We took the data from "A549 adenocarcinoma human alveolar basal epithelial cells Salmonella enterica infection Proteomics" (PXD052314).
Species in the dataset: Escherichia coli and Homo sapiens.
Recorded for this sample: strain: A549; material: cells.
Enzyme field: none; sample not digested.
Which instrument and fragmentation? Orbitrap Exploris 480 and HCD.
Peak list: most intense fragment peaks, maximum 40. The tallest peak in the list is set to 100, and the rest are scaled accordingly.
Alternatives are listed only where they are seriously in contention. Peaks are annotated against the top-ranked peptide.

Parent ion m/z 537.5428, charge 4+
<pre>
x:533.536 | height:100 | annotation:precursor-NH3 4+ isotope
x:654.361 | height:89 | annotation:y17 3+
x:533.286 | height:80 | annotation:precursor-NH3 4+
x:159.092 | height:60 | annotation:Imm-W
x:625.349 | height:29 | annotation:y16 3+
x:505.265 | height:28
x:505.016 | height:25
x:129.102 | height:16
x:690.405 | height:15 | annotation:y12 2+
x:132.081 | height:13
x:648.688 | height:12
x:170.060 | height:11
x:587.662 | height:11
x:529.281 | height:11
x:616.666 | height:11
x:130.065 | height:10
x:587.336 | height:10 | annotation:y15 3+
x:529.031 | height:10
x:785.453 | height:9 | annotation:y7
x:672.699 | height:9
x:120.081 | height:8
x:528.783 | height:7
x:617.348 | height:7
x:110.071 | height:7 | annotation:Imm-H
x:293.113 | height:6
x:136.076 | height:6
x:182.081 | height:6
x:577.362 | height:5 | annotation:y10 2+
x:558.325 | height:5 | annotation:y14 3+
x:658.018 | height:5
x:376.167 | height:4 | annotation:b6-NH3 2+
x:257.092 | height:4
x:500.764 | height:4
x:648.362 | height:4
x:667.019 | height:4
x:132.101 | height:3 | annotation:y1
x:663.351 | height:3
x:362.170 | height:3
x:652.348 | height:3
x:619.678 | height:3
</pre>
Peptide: WSNSHRPELVRPALERSL, 0.90
Chemical formula: C94H151N31O27
Theoretical neutral mass: 2146.1396 Da
Precursor mass error: +1.2 ppm
Intensity explained: 64%
Source protein: Aldo-keto reductase family 1 member C2 (AKR1C2, P52895)
Location: 86-103
Order not fixed by the main ion series: H5-R6, P7-E8, L9-R11, P12-S17